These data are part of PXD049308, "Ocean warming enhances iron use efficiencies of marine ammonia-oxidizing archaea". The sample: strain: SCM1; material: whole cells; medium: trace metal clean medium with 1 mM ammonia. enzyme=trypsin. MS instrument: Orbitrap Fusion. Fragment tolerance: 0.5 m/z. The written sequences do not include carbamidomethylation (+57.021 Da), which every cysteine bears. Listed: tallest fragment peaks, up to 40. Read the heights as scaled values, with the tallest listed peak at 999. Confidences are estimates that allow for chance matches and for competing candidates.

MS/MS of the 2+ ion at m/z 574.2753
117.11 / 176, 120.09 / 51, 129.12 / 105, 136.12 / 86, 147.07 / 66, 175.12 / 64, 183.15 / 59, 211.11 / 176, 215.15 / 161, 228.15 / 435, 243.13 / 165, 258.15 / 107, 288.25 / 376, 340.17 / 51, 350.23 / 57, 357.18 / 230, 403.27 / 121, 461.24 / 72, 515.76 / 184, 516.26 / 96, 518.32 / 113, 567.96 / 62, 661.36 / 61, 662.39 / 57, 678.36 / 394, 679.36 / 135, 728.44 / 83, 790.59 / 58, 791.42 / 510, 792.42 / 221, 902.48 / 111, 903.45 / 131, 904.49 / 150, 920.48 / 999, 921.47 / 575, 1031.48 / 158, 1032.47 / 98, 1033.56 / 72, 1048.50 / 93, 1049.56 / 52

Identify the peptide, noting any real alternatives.
VQEICDDLR - 99%

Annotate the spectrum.
175.12 (y(1)), 211.11 (b(2)-NH3), 228.15 (b(2)), 288.25 (y(2)), 340.17 (b(3)-NH3), 357.18 (b(3)), 403.27 (y(3)), 515.76 (y(8)-H2O(2+)), 518.32 (y(4)), 661.36 (y(5)-NH3), 678.36 (y(5)), 679.36 (y(5)+i), 791.42 (y(6)), 792.42 (y(6)+i), 902.48 (y(7)-H2O), 903.45 (y(7)-NH3), 920.48 (y(7)), 921.47 (y(7)+i), 1031.48 (y(8)-NH3), 1032.47 (y(8)-NH3+i), 1048.50 (y(8)), 1049.56 (y(8)+i)

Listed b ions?
b2 and b3.

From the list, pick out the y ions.
y1, y2, y3, y4, y5, y6, y7 and y8.

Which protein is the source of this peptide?
Phosphoribosylformylglycinamidine synthase subunit PurS (purS, A9A5G2), residues 62 to 70.